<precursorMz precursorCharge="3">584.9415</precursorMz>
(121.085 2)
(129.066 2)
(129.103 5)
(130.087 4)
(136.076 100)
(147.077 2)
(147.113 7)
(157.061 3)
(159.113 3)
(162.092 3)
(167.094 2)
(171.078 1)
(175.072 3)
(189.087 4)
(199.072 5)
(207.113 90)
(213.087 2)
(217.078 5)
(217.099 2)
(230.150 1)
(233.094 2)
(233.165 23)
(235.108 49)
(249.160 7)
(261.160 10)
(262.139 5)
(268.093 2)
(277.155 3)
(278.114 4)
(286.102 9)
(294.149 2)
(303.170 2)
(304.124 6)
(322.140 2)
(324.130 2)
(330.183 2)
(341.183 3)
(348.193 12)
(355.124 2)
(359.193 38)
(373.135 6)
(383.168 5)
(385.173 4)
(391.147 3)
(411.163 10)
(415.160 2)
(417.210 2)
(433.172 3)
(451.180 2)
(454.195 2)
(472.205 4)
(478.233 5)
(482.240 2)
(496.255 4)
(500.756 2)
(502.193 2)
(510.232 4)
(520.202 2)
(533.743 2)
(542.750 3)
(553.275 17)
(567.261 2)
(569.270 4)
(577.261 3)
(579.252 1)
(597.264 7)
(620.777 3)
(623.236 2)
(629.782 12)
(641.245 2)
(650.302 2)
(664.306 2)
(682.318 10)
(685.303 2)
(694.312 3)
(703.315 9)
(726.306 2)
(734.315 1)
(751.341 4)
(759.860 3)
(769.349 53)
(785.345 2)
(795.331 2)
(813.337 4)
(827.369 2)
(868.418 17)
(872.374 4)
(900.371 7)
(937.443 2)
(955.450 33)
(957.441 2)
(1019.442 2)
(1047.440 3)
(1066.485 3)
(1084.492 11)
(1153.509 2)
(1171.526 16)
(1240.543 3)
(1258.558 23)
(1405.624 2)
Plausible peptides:
#1 AYLFSSESVSEGHPDK [very high]
Mods: none
Chemical formula: C77H113N19O28
Calculated mass: 1751.8002 Da
Precursor error: +1.4 ppm
Identified fragments: y1-H2O = 129.10, y1-NH3 = 130.09, imm Y = 136.08, int. SS-CO = 147.08, y1 = 147.11, int. SS-H2O = 157.06, int. SS = 175.07, a2 = 207.11, int. PD = 213.09, b2-H2O = 217.10, int. LF-CO = 233.17, b2 = 235.11, int. YL-CO = 249.16, int. LF = 261.16, y2 = 262.14, int. YL = 277.16, int. FSS = 322.14, int. EGH = 324.13, b3-H2O = 330.18, y3-H2O = 341.18, b3 = 348.19, y3 = 359.19, int. SSES = 391.15, int. SEGH = 411.16, int. FSSE = 451.18, y9^2 = 478.23, y4 = 496.26, y10-H2O^2 = 533.74, y10^2 = 542.75, y5 = 553.28, y11-H2O^2 = 577.26, y12-H2O^2 = 620.78, y12^2 = 629.78, y6-H2O = 664.31, y6 = 682.32, y13-H2O^2 = 694.31, y13^2 = 703.32, y7-H2O = 751.34, y14^2 = 759.86, y7 = 769.35, y8 = 868.42, y9-H2O = 937.44, y9 = 955.45, y10-H2O = 1066.49, y10 = 1084.49, y11-H2O = 1153.51, y11 = 1171.53, y12-H2O = 1240.54, y12 = 1258.56, y13 = 1405.62

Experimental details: The analysed material came from Segatella baroniae B14. Sample details: strain: B14; material: cells; medium: M2-B. Digestion was done with trypsin. Fragmentation: HCD; instrument: Q Exactive HF.